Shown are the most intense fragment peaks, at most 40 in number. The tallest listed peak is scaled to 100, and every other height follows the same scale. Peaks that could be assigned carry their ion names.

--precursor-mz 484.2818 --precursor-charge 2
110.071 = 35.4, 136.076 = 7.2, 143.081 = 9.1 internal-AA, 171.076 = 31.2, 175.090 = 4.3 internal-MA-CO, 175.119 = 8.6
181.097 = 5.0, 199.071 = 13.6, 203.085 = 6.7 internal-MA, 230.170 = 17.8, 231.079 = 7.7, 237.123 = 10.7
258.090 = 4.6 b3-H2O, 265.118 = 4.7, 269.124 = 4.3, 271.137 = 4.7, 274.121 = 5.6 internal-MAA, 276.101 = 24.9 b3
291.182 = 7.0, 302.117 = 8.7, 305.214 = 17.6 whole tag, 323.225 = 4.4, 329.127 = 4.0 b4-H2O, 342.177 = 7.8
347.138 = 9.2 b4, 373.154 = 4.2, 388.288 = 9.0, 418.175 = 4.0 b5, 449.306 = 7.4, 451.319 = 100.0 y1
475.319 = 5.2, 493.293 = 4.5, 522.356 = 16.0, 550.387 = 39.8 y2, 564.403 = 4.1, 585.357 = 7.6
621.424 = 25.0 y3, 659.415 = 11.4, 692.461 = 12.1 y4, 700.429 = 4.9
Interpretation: SGMAAVK(tmtpro) (very likely)
Formula: C35[13C]7H75N9[15N]2O12S
Error: -0.3 ppm
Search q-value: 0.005
Taxon: Mus musculus

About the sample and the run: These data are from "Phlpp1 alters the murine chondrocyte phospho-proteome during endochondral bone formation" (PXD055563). Organism(s): Mus musculus. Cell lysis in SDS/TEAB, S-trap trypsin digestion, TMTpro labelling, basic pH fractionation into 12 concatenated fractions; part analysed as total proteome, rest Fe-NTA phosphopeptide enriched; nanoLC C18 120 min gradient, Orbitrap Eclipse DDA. The digest was prepared with trypsin.